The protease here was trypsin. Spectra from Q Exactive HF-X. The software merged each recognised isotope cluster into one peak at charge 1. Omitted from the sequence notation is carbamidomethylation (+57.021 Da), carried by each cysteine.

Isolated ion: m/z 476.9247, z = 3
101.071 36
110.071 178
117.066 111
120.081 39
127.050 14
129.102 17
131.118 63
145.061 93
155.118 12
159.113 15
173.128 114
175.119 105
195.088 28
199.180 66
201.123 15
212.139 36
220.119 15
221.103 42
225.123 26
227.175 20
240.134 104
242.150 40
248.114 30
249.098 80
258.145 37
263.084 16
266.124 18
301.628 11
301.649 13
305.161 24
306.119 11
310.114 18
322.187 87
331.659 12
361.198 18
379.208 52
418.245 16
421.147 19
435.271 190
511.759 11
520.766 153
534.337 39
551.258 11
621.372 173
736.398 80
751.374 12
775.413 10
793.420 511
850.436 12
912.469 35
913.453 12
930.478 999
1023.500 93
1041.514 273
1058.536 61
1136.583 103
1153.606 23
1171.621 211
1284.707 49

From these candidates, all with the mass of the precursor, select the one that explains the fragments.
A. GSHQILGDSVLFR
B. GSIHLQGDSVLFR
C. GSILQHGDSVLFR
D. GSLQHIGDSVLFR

C
b and y ions with a match: 9 for A, 11 for B, 13 for C and 11 for D.

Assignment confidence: 99%
Peaks accounted for:
101.071 → imm(Q)
110.071 → imm(H)
117.066 → a2
120.081 → imm(F)
127.050 → b2-H2O
145.061 → b2
173.128 → SI-CO internal
175.119 → y1
195.088 → HG internal
199.180 → IL-CO internal
201.123 → SI internal
227.175 → IL internal
240.134 → b3-H2O
242.150 → LQ internal
258.145 → b3
266.124 → QH internal
305.161 → y2-NH3
310.114 → HGD internal
322.187 → y2
379.208 → LQH internal
418.245 → y3-NH3
435.271 → y3
520.766 → y9-H2O++
534.337 → y4
621.372 → y5
736.398 → y6
775.413 → y7-H2O
793.420 → y7
912.469 → y8-H2O
913.453 → y8-NH3
930.478 → y8
1041.514 → y9-NH3
1058.536 → y9
1153.606 → y10-H2O
1171.621 → y10
1284.707 → y11